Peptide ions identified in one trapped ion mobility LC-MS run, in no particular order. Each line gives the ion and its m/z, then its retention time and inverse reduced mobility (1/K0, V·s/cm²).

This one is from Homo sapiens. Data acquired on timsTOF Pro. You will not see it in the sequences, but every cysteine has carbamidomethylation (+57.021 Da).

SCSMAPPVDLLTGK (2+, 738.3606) RT 67.9 min; 1/K0 = 0.997
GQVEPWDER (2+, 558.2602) RT 36.0 min; 1/K0 = 0.889
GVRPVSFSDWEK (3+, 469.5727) RT 47.4 min; 1/K0 = 0.770
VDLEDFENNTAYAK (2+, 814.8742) RT 59.0 min; 1/K0 = 1.048
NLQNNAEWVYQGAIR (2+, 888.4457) RT 60.8 min; 1/K0 = 1.084